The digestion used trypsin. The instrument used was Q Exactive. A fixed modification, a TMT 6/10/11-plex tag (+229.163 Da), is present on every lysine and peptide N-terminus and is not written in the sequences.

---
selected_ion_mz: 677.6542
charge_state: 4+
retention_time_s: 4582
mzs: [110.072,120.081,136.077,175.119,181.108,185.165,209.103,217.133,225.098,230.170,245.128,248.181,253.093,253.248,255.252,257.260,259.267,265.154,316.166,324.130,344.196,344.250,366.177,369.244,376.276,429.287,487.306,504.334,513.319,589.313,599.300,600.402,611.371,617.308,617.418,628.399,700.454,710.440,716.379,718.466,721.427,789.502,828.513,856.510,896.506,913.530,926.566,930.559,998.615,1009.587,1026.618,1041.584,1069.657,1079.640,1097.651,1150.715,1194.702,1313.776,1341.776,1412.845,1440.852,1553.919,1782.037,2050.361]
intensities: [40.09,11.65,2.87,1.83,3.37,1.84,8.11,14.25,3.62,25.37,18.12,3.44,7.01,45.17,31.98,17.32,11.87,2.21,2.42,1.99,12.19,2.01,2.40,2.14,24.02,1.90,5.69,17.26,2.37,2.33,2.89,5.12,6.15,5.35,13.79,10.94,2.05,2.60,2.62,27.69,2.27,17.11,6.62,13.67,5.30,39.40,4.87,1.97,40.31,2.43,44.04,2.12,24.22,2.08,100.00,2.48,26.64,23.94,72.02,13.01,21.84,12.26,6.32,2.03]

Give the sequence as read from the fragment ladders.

The precursor's neutral mass is 2706.588 Da, given m/z 677.6542 and charge 4+.

y ions, from the C-terminus, starting at water plus a proton (19.018):
y1 376.276: +357.258 = K(+229.16)
y2 504.334: +128.058 = Q
y3 617.418: +113.084 = L/I
y4 718.466: +101.048 = T
y5 789.502: +71.036 = A
y6 926.566: +137.064 = H
y7 1041.584: +115.018 = D
From the end of the y ladder to the whole peptide (MH+): 1666.01 = an unread stretch

b series, N-terminal end first, starting from the mass of a proton (1.007):
b? 628.399: +627.392 = an unread stretch
b? 856.510: +228.111 = a gap that fits D + L/I, or E + V, or M + P (order open)
b? 913.530: +57.020 = G
b? 1026.618: +113.088 = L/I
b? 1097.651: +71.033 = A
b? 1194.702: +97.051 = P
b? 1341.776: +147.074 = F
b? 1440.852: +99.076 = V
b? 1553.919: +113.067 = L/I
b? 1782.037: +228.118 = a gap that fits D + L/I, or E + V (order open)

Across the two ladders, b 1553.919 to the complement of y 1041.584: 113.10 = L/I

What the steps support is [627.392 Da][228.111 Da]GLAPFVLLDHATLQK; they leave the rest open. Leu and Ile weigh the same, so both are written L.

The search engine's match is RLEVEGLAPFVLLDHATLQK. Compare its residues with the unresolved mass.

The gap of 627.392 is [+229.1629]-RLE, calculated 627.391.
The gap of 228.111 is VE, calculated 228.111.
The whole peptide comes to 2706.584 Da, against 2706.588 measured.

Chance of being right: 99%
Annotated peaks: 110.07 immonium H, 120.08 immonium F, 181.11 int(HA-CO), 209.10 int(HA), 217.13 int(PF-CO), 225.10 int(DH-CO), 230.17 cleaved tag, 245.13 int(PF), 253.09 int(DH), 316.17 int(APF), 324.13 int(DHA), 344.20 int(PFV), 366.18 int(LDH), 376.28 y1, 487.31 y2-NH3, 504.33 y2, 600.40 a3, 611.37 b3-NH3, 617.42 y3, 628.40 b3, 700.45 y4-H2O, 710.44 b4-NH3, 718.47 y4, 789.50 y5, 828.51 a5, 856.51 b5, 896.51 b6-NH3, 913.53 b6, 926.57 y6, 998.62 a7, 1009.59 b7-NH3, 1026.62 b7, 1041.58 y7, 1069.66 a8, 1079.64 b8-H2O, 1097.65 b8, 1194.70 b9, 1313.78 a10, 1341.78 b10, 1412.85 a11, 1440.85 b11, 1553.92 b12, 1782.04 b14